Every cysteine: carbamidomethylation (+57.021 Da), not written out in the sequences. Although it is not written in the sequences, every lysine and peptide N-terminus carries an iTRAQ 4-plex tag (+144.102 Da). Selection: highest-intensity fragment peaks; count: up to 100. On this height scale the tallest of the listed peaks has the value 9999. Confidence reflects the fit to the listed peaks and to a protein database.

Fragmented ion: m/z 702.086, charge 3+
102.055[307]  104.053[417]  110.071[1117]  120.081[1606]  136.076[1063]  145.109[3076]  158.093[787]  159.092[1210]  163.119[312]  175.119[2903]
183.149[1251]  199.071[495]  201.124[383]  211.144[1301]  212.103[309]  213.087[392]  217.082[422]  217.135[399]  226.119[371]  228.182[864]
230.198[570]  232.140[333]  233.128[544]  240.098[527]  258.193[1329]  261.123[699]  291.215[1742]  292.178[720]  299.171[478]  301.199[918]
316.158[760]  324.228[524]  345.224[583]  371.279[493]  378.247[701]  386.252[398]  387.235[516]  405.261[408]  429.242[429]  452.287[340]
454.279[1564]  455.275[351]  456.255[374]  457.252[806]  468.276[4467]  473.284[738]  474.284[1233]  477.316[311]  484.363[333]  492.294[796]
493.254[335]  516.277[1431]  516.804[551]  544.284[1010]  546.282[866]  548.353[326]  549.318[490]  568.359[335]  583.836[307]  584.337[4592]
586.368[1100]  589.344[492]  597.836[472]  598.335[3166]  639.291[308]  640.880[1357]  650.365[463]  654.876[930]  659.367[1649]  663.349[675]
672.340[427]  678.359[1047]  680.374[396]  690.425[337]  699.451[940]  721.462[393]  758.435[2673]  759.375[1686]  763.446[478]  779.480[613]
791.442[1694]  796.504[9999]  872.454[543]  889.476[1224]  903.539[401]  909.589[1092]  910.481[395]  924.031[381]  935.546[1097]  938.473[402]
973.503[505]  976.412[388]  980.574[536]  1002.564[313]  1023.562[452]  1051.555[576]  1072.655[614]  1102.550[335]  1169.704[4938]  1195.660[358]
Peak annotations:
ion	m/z
y1 +R	175.119
y3 +GL	345.224
y4 +Q	473.284
y5 +I	586.368
y6 +L	699.451
y7 +P	796.504
y8 +I	909.589
y9 +Y	1072.655
y10 +P	1169.704
y11++ +K	721.462
y14++ +EEF	924.031
b1 +I	258.193
b2 +E	387.235
b3 +E	516.277
b4 +F	663.349
b5 +K	935.546
b5++	468.276
b6++ +P	516.804
b7 +Y	1195.660
b7++	598.335
b8++ +I	654.876
y1-NH3	158.093
y4-H2O	455.275
y4-NH3	456.255
y7-NH3	779.480
a1	230.198
int IP-CO	183.149
int IP	211.144
int PY-CO	233.128
int PY	261.123
int IQG	299.171
int IPL	324.228
int PLIQ	452.287
int EFK	549.318
int EEFK	678.359
imm(E)	102.055
imm(F)	120.081
imm(Y)	136.076
cleaved tag	145.109
Best match: IEEFKPYIPLIQGLR
Est. probability: 99%
Mods: only the fixed ones; Elemental formula: C95[13C]6H162N22[15N]2O24; Theoretical neutral mass: 2103.2336 Da; From protein: Dynein axonemal heavy chain 1 (Dnah1, E9Q8T7); Location: 1073-1087; Organism: Mus musculus; Measured neutral mass: 2103.236 Da; Order taken from the database: G13-L14

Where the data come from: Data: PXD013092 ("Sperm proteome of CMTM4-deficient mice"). Sample from Mus musculus. Experimental condition: material: sperm; itraq mix: Cmtm4 knockout and wild type. Digested with trypsin. Mass spectrometer: Q Exactive.